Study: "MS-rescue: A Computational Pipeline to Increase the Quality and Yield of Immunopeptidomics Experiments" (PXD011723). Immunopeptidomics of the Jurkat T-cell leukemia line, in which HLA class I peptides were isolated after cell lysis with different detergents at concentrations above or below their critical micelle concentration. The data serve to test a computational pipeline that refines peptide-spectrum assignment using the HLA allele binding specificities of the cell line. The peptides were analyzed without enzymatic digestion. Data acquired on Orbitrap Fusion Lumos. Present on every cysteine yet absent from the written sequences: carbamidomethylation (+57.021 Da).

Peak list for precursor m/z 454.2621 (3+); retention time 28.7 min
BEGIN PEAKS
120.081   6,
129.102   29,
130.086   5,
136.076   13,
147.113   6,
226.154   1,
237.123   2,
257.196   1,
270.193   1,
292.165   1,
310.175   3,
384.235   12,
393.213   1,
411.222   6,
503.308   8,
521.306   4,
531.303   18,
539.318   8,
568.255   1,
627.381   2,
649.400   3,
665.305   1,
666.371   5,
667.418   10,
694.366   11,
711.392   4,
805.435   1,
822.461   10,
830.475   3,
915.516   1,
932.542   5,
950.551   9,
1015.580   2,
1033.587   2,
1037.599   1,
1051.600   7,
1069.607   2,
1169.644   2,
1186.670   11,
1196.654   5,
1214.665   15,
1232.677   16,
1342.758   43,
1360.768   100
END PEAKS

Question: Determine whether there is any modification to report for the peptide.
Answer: No, there is none to report.

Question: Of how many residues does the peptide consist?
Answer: 10 amino acid residues.

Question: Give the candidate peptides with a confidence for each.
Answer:
#1 RINFYKKTYK [confident, 99%]

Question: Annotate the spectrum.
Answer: 147.113: y1, 310.175: y2, 411.222: y3, 539.318: y4, 667.418: y5, 830.475: y6, 270.193: b2, 384.235: b3, 531.303: b4, 694.366: b5, 822.461: b6, 950.551: b7, 1051.600: b8, 1214.665: b9, 129.102: y1-H2O, 130.086: y1-NH3, 292.165: y2-H2O, 393.213: y3-H2O, 521.306: y4-H2O, 649.400: y5-H2O, 1186.670: y9-H2O, 805.435: b6-NH3, 932.542: b7-H2O, 1033.587: b8-H2O, 1196.654: b9-H2O, 503.308: a4, 666.371: a5, 1360.768: p, 257.196: int. KK, 120.081: immonium F, 136.076: immonium Y

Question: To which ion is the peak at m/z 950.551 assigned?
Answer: The signal at m/z 950.551 corresponds to b7, namely the first 7 residues (RINFYKK), charge 1+.

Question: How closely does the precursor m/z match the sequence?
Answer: m/z calculated: 454.2627. Resulting error: -1.3 ppm.

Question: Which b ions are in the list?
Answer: b2, b3, b4, b5, b6, b7, b8 and b9.